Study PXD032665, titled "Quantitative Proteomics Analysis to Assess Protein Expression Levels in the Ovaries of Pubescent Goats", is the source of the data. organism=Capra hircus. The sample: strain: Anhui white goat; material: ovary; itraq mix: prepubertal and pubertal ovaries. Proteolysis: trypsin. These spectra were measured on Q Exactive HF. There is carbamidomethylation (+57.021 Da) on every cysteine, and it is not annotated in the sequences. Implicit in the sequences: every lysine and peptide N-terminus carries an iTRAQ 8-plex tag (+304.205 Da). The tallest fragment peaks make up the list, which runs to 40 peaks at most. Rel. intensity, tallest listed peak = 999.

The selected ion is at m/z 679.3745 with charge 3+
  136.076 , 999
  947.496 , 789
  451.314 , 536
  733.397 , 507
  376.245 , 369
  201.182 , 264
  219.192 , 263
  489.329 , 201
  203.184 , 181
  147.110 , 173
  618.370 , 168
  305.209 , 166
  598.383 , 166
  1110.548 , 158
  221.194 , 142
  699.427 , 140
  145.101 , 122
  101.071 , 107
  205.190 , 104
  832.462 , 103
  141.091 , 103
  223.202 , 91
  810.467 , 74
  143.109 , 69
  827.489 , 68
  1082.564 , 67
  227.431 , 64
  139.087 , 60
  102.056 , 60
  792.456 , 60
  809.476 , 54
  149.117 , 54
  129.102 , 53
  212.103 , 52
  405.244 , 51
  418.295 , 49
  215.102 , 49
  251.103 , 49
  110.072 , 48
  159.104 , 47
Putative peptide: ALEDVDYVQTFK
Posterior probability: 99%
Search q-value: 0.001
Order not fixed by the main ion series: none
Interpreted peaks:
m/z 101.071: imm Q
m/z 102.056: imm E
m/z 136.076: imm Y
m/z 215.102: internal DV
m/z 305.209: tag ion
m/z 376.245: b1
m/z 405.244: y4-H2O++
m/z 451.314: y1
m/z 489.329: b2
m/z 598.383: y2
m/z 618.370: b3
m/z 699.427: y3
m/z 733.397: b4
m/z 809.476: y4-H2O
m/z 810.467: y4-NH3
m/z 827.489: y4
m/z 832.462: b5
m/z 947.496: b6
m/z 1110.548: b7